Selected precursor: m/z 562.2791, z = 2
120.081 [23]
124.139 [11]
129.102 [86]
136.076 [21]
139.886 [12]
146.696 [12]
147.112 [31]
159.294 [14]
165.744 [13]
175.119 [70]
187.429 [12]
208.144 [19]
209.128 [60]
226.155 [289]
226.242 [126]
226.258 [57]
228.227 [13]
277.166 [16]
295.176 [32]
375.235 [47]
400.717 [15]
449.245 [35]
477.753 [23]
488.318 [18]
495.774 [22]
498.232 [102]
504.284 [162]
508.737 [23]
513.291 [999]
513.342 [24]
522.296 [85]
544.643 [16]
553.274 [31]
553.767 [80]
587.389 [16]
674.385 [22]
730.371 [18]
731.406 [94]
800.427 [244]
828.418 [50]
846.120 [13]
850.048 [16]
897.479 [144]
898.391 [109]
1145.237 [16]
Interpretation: KPS[+79.9663]GGIESLR
Probability correct: 99%
Modifications: phosphorylation on S3
Chemical formula: C44H79N14O18P
Calculated mass: 1122.5434 Da
Explained intensity: 68%
Measured neutral mass: 1122.544 Da
Fragment annotation: y1 at 175.12, b2-H2O at 208.14, b2-NH3 at 209.13, b2 at 226.16, b3-H3PO4 at 295.18, y3 at 375.24, y8-H3PO4^2 at 400.72, y9-H3PO4^2 at 449.25, y9^2 at 498.23, precursor-H3PO4^2 at 513.29, precursor-H2O^2 at 553.27, precursor-NH3^2 at 553.77, y6 at 674.39, y7 at 731.41, y8-H3PO4 at 800.43, y9-H3PO4 at 897.48

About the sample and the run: The biological material was derived from Arabidopsis thaliana. Sample conditions: strain: Col-0; genotype: wild type; material: shoot; treatment: abscisic acid (ABA); dose: 50 µM; time: 90 min; extract: phosphopeptide enrichment (HAMMOC). Proteins were digested with trypsin. Spectra from Q Exactive, fragmentation method HCD.